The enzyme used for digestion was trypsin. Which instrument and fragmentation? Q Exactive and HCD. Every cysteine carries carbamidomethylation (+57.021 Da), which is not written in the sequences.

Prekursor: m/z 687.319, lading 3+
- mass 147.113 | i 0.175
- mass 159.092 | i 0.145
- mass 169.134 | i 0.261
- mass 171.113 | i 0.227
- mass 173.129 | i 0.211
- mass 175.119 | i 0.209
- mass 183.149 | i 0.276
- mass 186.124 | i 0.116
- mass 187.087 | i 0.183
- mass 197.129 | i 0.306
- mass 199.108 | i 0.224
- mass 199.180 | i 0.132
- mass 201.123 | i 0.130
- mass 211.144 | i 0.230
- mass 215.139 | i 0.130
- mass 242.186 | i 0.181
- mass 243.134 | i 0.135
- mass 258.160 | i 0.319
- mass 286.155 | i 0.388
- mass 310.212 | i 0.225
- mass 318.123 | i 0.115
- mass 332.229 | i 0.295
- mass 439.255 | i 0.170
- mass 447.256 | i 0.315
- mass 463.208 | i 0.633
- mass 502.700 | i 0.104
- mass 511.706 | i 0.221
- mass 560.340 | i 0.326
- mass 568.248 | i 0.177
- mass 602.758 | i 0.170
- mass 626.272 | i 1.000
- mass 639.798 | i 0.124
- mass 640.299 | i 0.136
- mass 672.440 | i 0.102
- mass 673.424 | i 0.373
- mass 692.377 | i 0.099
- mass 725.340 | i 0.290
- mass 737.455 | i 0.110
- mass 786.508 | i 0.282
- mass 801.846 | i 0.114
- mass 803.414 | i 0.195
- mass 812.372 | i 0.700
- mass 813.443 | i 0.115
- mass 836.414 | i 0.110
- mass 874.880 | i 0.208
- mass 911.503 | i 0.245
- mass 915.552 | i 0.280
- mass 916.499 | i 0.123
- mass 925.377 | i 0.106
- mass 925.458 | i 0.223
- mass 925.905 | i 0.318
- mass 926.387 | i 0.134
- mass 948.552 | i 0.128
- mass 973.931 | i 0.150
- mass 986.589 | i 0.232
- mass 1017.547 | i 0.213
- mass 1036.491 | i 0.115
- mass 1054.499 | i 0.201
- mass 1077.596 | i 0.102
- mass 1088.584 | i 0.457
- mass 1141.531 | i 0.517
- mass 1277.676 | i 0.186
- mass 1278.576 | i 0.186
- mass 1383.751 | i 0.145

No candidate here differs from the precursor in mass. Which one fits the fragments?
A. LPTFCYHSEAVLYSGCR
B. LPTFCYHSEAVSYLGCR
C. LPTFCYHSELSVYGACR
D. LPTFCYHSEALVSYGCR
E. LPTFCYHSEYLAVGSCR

C. b and y ions matched to peaks: 10 for A, 10 for B, 13 for C, 10 for D and 10 for E.

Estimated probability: 99%
Ions assigned: [(175.119, "y1"), (183.149, "a2"), (211.144, "b2"), (318.123, "y2-NH3"), (463.208, "y4"), (568.248, "b9++"), (626.272, "y5"), (639.798, "y11++"), (640.299, "y11++ M+1"), (725.340, "y6"), (812.372, "y7"), (874.880, "y14++"), (925.458, "y8"), (973.931, "y16++"), (1036.491, "y9-H2O"), (1054.499, "y9"), (1141.531, "y10")]